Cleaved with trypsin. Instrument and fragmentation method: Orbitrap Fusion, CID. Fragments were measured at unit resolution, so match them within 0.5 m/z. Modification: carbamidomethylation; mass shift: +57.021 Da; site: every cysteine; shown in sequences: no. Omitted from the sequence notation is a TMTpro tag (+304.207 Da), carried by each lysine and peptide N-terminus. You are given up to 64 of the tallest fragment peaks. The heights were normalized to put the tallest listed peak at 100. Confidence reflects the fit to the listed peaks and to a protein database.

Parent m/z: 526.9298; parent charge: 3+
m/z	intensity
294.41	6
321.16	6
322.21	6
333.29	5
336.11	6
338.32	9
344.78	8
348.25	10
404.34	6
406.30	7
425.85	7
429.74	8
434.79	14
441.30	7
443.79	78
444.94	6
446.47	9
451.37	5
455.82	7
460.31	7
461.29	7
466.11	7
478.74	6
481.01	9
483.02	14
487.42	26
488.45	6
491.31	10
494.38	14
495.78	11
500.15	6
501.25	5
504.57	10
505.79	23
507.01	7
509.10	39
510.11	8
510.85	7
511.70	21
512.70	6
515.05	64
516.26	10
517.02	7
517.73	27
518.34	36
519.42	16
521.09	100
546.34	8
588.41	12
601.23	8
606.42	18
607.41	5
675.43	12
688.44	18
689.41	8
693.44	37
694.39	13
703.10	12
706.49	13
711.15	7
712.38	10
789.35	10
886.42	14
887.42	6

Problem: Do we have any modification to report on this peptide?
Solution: No, nothing to report.

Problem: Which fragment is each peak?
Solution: 441.30 is y3 +EHR, 601.23 is y4 +C, 688.44 is y5 +S, 344.78 is y5^2, 789.35 is y6 +T, 886.42 is y7 +P, 443.79 is y7^2, 487.42 is y8^2 +S, 406.30 is b1 +T, 606.42 is b3 +IS, 693.44 is b4 +S, 446.47 is b6^2 +PT, 703.10 is b10^2, 588.41 is b3-H2O, 675.43 is b4-H2O, 481.01 is b7-H2O^2, 491.31 is a2, 521.09 is precursor-H2O^3, 607.41 is b3+i, 689.41 is y5+i, 694.39 is b4+i, 887.42 is y7+i

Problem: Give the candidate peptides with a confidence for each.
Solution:
- TISSPTSCEHR	high

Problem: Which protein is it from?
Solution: Sprouty-related, EVH1 domain-containing protein 2 (SPRED2, Q7Z698), residues 165 to 175.